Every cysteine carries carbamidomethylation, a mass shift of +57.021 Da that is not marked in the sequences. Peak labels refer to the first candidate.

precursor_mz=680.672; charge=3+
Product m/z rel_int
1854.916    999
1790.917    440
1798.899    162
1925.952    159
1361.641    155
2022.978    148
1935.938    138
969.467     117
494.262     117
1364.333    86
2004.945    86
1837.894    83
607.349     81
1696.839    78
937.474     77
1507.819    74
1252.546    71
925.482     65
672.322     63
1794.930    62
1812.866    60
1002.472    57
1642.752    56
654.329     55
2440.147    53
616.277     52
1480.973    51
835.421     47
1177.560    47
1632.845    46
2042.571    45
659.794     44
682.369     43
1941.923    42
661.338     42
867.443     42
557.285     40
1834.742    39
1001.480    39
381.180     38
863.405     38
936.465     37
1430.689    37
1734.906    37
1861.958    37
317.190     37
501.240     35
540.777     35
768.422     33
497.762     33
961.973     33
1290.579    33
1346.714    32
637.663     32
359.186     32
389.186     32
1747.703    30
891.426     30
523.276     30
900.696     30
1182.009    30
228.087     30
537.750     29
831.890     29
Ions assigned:
m/z 381.180: y3 +SM(ox)K
m/z 494.262: y4 +L
m/z 607.349: y5 +L
m/z 1001.480: y8 +SCF
m/z 501.240: y8^2
m/z 1696.839: y14
m/z 1854.916: y16 +GT
m/z 1925.952: y17 +A
m/z 937.474: y8-CH4SO
m/z 1632.845: y14-CH4SO
m/z 1790.917: y16-CH4SO
m/z 1837.894: y16-NH3
m/z 1861.958: y17-CH4SO
Best hit: NAGTNRPQLSSCFLLSM(ox)K, about even

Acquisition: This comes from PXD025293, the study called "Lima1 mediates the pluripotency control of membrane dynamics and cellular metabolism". The sample was sourced from Mus musculus. Conditions of this sample: treatment: proximity-dependent biotinylation of Lima1 interactors; extract: anti-biotin antibody enrichment of biotinylated peptides. Proteins were digested with trypsin. Instrument of acquisition: timsTOF Pro. Fragment m/z values are singly charged equivalents where a charge could be assigned, and as recorded otherwise.